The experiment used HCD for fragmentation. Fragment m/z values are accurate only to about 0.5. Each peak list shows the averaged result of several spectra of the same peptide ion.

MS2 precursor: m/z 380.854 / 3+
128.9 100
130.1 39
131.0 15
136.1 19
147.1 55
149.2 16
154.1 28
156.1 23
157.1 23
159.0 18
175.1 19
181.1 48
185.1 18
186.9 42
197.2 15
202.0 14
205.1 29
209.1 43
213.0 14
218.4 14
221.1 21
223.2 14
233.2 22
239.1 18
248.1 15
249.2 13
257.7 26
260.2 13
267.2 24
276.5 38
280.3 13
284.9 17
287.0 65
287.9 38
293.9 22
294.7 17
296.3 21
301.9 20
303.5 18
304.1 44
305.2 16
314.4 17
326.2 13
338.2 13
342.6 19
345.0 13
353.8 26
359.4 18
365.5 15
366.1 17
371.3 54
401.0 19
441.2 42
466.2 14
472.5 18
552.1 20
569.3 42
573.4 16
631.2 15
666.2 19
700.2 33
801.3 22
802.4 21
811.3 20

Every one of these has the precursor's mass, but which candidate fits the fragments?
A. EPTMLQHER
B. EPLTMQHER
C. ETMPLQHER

B

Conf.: firm
Peak assignments: 175.1: y1; 221.1: b4++ or y3++; 287.0: b5++; 304.1: y2; 401.0: y6++; 441.2: y3 or b4; 569.3: y4; 700.2: y5; 801.3: y6